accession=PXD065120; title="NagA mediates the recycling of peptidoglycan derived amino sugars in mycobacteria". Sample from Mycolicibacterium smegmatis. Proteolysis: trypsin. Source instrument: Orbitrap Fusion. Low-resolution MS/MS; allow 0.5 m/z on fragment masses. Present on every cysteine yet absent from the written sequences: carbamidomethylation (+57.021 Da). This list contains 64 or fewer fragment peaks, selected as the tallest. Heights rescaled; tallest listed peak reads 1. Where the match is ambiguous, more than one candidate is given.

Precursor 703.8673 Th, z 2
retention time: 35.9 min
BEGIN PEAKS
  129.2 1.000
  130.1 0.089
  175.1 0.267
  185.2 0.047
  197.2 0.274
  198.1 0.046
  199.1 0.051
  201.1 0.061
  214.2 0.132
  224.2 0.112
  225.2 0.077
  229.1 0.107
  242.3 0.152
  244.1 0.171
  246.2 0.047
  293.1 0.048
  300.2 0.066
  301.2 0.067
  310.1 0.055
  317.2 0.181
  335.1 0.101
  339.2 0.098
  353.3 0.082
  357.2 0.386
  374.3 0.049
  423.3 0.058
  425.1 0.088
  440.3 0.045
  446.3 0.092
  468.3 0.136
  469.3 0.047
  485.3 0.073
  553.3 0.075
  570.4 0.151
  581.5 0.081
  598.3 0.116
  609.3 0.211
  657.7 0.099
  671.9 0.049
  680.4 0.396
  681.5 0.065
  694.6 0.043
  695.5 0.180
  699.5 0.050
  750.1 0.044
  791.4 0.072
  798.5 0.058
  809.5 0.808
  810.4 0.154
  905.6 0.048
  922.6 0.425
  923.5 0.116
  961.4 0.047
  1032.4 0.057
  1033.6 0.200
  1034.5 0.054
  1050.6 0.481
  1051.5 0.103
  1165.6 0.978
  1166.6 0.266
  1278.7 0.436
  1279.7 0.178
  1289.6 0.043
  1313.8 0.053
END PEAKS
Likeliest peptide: KLDQIEAYEAAR, probability 99%
PTMs: none | Molecular formula: C61H99N17O21 | Calculated mass: 1405.7201 Da | Error: -0.1 ppm | Bond coverage: 11 of 11 | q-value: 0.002 | Protein: 3-isopropylmalate dehydratase small subunit (leuD, A0QUZ0) | Residues: 176-187 | Species: Mycolicibacterium smegmatis | Precursor neutral mass: 1405.720 Da | Order taken from the database: none
Peak assignments: 175.1 = y1; 214.2 = a2; 224.2 = b2-18; 229.1 = y2-17; 242.3 = b2; 246.2 = y2; 300.2 = y3-17; 317.2 = y3; 339.2 = b3-18; 357.2 = b3; 446.3 = y4; 468.3 = b4-17; 469.3 = b4-17 isotope; 485.3 = b4; 570.4 = a5; 581.5 = b5-17 or b10^2+; 598.3 = b5; 609.3 = y5; 680.4 = y6; 681.5 = y6 isotope; 699.5 = a6; 791.4 = y7-18; 798.5 = b7; 809.5 = y7; 810.4 = y7 isotope; 922.6 = y8; 923.5 = y8 isotope; 961.4 = b8; 1033.6 = y9-17; 1034.5 = y9-17 isotope; 1050.6 = y9; 1051.5 = y9 isotope; 1165.6 = y10; 1166.6 = y10 isotope; 1278.7 = y11; 1279.7 = y11 isotope